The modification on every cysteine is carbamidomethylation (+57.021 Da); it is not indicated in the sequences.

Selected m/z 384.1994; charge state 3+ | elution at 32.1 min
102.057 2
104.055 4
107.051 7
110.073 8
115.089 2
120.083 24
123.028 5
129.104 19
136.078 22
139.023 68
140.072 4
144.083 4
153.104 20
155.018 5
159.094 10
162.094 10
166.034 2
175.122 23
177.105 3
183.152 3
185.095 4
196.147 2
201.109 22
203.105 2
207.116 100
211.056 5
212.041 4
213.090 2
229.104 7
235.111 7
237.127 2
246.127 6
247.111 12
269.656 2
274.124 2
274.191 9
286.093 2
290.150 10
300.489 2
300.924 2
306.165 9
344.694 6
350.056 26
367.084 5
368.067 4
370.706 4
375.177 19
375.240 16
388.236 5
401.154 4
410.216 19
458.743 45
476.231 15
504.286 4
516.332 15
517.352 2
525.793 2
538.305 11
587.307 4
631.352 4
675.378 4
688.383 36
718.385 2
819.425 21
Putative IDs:
1. SFPMGDKNVR | 0.99
Chemical formula: C49H79N15O15S
Precursor mass error: +14.1 ppm
Protein match: Probable manganese-dependent inorganic pyrophosphatase (ppaC, A0AAW8RHB5)
Residues: 206-215
Species: Carnobacterium divergens
Neutral mass: 1149.576 Da
Order not shown by the fragments: S1-F2, G5-D6
Peak annotations: M immonium = 104.055 | F immonium = 120.083 | y1 = 175.122 | internal PM-CO = 201.109 | a2 = 207.116 | internal PM = 229.104 | b2 = 235.111 | y2 = 274.191 | y8+++ = 306.165 | y6++ = 344.694 | y3 = 388.236 | internal PMGD = 401.154 | y7++ = 410.216 | y8++ = 458.743 | y4 = 516.332 | y6 = 688.383 | y7 = 819.425

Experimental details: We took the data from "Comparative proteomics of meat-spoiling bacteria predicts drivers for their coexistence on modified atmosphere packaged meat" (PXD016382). Conditions of this sample: material: bacterial cells; medium: meat simulation medium; time: exponential growth phase. The digestion used trypsin. Measured on Q Exactive HF-X (HCD).